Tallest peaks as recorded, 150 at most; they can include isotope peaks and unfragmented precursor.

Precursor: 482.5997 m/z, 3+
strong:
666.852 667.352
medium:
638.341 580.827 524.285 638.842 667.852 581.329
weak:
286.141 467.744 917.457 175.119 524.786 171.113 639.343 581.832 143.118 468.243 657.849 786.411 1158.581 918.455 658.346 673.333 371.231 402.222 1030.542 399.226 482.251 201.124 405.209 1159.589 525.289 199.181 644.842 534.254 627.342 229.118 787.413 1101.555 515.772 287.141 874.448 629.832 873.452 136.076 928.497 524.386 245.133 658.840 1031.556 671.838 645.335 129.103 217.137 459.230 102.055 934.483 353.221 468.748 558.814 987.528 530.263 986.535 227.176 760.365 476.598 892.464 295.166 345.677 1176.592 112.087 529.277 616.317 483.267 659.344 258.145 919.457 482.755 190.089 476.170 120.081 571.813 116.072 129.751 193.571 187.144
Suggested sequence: LGDLIMLRETER, probability 0.99
Mods: none
Calculated mass: 1444.7708 Da
Explained intensity: 94%
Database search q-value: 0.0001
From protein: Small ribosomal subunit protein eS28 (rps28e, Q6LZI8)
Location: 55-66
Measured neutral mass: 1444.777 Da
Residues whose order the peaks leave open: none
Peak annotations: y_11++ at 666.852, y_11++ isotope at 667.352, y_10++ at 638.341, y_9++ at 580.827, y_8++ at 524.285, y_10++ isotope at 638.842, y_11++ 2nd isotope at 667.852, y_9++ isotope at 581.329, b_3+ at 286.141, y_7++ at 467.744, y_7-NH3+ at 917.457, y_1+ at 175.119, y_8++ isotope at 524.786, b_2+ at 171.113, y_10++ 2nd isotope at 639.343, y_9++ 2nd isotope at 581.832, a_2+ at 143.118, y_7++ isotope at 468.243, y_11-H2O++ at 657.849, y_6-NH3+ at 786.411, y_7-NH3+ isotope at 918.455, y_11-H2O++ isotope at 658.346, y_5-NH3+ at 673.333, a_4+ at 371.231, y_6++ at 402.222, y_8-NH3+ at 1030.542, b_4+ at 399.226, int(DL-CO) at 201.124, y_3+ at 405.209, y_8++ 2nd isotope at 525.289, int(LI-CO) at 199.181, y_4+ at 534.254, int(DL) at 229.118, y_6-NH3+ isotope at 787.413, y_8-NH3++ at 515.772, b_3+ isotope at 287.141, y_10-NH3++ at 629.832, int(IM) at 245.133, int(IM-CO) at 217.137, y_7-NH3++ at 459.230, E immonium at 102.055, y_7+ at 934.483, y_7++ 2nd isotope at 468.748, int(LI) at 227.176, parent-H2O+++ at 476.598, y_5++ at 345.677, R-NH3 immonium at 112.087, a_3+ at 258.145, y_7-NH3+ 2nd isotope at 919.457, b_10++ at 571.813

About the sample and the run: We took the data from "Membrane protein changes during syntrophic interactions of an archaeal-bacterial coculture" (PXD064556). The study's record names Nitratidesulfovibrio vulgaris str. Hildenborough and Methanococcus maripaludis S2. Peptides were generated by digestion with trypsin. How were the spectra acquired? On Orbitrap Exploris 480, using HCD.